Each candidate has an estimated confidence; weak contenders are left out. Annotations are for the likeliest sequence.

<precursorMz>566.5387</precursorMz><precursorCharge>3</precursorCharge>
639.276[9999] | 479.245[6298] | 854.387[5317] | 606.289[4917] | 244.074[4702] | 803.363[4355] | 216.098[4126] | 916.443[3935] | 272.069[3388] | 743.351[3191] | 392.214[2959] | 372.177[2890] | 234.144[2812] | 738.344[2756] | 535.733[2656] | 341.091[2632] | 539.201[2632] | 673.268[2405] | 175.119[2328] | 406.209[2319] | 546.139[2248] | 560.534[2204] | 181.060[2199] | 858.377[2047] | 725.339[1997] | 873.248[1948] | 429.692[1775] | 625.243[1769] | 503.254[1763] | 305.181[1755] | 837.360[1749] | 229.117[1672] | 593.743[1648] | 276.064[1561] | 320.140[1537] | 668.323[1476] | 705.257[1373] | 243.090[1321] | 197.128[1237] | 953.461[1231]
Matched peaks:
- 406.209: y3 +C(cam)VK
- 606.289: y5 +AE
- 743.351: y6 +H
- 372.177: y6++
- 858.377: y7 +D
- 429.692: y7++
- 625.243: y10++ +DM(ox)E
- 705.257: y11++ +C(cam)
- 725.339: y6-H2O
- 272.069: b2-NH3
- 546.139: b4-H2O
- 560.534: p-H2O+++
Best hit: QC(cam)C(cam)DM(ox)EDHAEC(cam)VK (confidence 99%)
Calculated mass: 1696.5950 Da
Precursor error: -0.4 ppm
Explained intensity: 27%
Bonds covered: 6 of 12
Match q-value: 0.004
Specificity: one end was not made by the enzyme
Order not shown by the fragments: Q1-C2, D4-E6, A9-E10, C11-K13

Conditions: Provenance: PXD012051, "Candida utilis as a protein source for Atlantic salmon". Origin (species): Salmo salar. Recorded for this sample: material: blood plasma. The proteins were cleaved with trypsin. Which instrument? Q Exactive.